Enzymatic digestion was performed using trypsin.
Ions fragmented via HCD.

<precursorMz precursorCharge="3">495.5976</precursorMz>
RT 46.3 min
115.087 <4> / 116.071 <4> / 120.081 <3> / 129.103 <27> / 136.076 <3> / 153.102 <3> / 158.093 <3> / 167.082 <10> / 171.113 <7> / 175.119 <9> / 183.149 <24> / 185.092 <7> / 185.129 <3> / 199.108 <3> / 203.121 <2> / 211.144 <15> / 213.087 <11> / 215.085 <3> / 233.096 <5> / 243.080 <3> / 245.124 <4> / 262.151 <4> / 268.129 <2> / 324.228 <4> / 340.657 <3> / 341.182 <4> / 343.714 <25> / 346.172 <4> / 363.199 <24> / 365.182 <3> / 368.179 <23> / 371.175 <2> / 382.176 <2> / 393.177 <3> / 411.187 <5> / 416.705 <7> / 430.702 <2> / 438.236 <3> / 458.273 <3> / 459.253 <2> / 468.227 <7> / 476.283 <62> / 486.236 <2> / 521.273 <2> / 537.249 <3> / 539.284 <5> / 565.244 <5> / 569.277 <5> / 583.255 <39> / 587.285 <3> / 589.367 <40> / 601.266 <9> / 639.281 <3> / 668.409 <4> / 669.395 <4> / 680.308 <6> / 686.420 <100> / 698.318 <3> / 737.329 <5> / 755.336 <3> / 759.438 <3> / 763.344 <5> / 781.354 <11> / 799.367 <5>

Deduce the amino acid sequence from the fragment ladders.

The precursor appears at m/z 495.5976 with charge 3+; its neutral mass is 1483.771 Da.

Series: y; read from: C-terminus; start: water plus a proton (19.018):
y1 175.119: +156.101 = R
y2 262.151: +87.032 = S
y3 363.199: +101.048 = T
y4 476.283: +113.084 = L/I
y5 589.367: +113.084 = L/I
y6 686.420: +97.053 = P
Last y ion to whole peptide (MH+): 798.36 = an unassigned stretch

Starting from a proton (1.007), the b series reads from the N-terminus:
b? 486.236: +485.229 = an unassigned stretch
b? 601.266: +115.030 = D
b? 698.318: +97.052 = P
b? 799.367: +101.049 = T

Putting the steps together: [gap 485.229]DPTPLLTSR. This is not a full sequence. L is written for L/I.

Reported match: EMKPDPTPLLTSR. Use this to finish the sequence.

485.229 Da is EMKP, whose residues add up to 485.231.
The whole peptide comes to 1483.770 Da, against 1483.771 measured.

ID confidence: 99%
Peak identities: y1-17 at 158.09 | int(PT-28) at 171.11 | y1 at 175.12 | int(PL-28) at 183.15 | int(PD-28) at 185.09 | int(PT) at 199.11 | int(PL) at 211.14 | int(PD) at 213.09 | a2 at 233.10 | b2-18 at 243.08 | y2-17 at 245.12 | y2 at 262.15 | int(PLL) at 324.23 | b6-18^2 at 340.66 | int(KPD) at 341.18 | y6^2 at 343.71 | y3-17 at 346.17 | y3 at 363.20 | b3-18 at 371.18 | int(PDPT) at 411.19 | int(KPDP) at 438.24 | y4-18 at 458.27 | y4-17 at 459.25 | b4-18 at 468.23 | y4 at 476.28 | b4 at 486.24 | b5-18 at 583.26 | y5 at 589.37 | b5 at 601.27 | y6-18 at 668.41 | y6-17 at 669.40 | b6-18 at 680.31 | y6 at 686.42 | b6 at 698.32 | b7-18 at 781.35 | b7 at 799.37